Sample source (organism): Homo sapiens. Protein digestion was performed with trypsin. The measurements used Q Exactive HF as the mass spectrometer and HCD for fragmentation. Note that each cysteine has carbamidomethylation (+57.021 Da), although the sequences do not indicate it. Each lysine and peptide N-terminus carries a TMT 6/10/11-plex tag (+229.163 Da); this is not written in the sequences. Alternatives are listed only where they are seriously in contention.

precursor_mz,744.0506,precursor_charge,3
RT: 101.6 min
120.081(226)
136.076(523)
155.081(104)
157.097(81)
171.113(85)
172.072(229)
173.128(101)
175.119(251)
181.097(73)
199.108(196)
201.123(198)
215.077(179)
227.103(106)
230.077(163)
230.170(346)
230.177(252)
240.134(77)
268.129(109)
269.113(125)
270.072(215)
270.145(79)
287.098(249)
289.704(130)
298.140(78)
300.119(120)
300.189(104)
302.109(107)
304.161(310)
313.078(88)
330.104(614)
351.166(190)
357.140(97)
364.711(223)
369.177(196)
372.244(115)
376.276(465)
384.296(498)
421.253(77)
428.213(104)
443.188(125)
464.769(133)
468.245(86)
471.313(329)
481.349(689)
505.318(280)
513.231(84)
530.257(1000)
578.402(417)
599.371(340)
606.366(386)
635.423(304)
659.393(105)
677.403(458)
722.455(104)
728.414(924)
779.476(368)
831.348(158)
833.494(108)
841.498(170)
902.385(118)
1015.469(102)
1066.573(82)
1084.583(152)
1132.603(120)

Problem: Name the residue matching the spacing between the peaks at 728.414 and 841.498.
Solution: The spacing of 113.084 matches leucine or isoleucine (L/I), whose residue mass is 113.084.

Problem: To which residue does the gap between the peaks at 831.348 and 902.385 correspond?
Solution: Here the gap is 71.037, a match for alanine (A) with its residue mass of 71.037.

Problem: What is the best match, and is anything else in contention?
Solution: {"AAVQELSSSILAGEDPEER": "99%"}

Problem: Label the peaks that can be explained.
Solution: 175.119 y1, 230.170 tag ion, 304.161 y2, 372.244 b2, 428.213 internal-AVQE, 471.313 b3, 513.231 y4-17, 530.257 y4, 599.371 b4, 728.414 b5, 831.348 y7, 841.498 b6, 902.385 y8, 1015.469 y9, 1084.583 b9-18

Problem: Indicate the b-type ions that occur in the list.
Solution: b2, b3, b4, b5 and b6.

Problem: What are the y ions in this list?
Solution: y1, y2, y4, y7, y8 and y9.

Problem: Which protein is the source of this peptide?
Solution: Presenilin-1 (PSEN1, P49768), residues 359 to 377.